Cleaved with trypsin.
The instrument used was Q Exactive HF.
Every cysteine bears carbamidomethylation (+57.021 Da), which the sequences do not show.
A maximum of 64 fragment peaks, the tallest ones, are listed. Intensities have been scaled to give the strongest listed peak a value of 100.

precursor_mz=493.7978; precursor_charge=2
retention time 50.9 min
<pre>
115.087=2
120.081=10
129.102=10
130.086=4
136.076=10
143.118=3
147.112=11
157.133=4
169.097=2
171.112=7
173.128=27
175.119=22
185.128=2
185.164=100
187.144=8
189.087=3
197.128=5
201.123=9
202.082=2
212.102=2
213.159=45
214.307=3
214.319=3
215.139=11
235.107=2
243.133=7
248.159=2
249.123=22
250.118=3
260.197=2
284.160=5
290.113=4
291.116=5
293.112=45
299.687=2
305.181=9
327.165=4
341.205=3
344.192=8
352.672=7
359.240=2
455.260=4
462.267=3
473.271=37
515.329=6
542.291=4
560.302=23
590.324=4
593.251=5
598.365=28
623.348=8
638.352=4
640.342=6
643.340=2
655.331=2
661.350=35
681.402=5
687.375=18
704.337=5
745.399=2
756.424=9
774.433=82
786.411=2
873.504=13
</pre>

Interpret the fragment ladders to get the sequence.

The precursor at m/z 493.7978, charge 2+, has a neutral mass of 985.581 Da.

With water plus a proton (19.018) as the starting point, the y ladder from the C-terminus reads:
y1 147.112: +128.094 = K
y2 248.159: +101.047 = T
y3 305.181: +57.022 = G
y5 473.271: +168.090 = a gap consistent with A + P
y6 560.302: +87.031 = S
y7 661.350: +101.048 = T
y8 774.433: +113.083 = L/I
y9 873.504: +99.071 = V
Subtracting the last y ion from MH+: 113.08 = L/I

What the steps support is LVLTS[gap 168.090]GTK; they leave the rest open. Each L may be isoleucine.

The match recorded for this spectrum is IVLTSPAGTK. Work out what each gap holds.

PA weighs 168.090, for the gap of 168.090.
The whole peptide comes to 985.581 Da, against 985.581 measured.

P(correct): 0.99
Ions assigned:
185.164 → a2
774.433 → y8
213.159 → b2
473.271 → y5
661.350 → y7
560.302 → y6
873.504 → y9
215.139 → LT internal
147.112 → y1
129.102 → y1-H2O
756.424 → y8-H2O
305.181 → y3
187.144 → LT-CO internal
197.128 → LT-H2O internal
542.291 → y6-H2O
455.260 → y5-H2O
130.086 → y1-NH3
327.165 → PAGT internal
189.087 → TS internal
169.097 → PA internal
643.340 → y7-H2O
248.159 → y2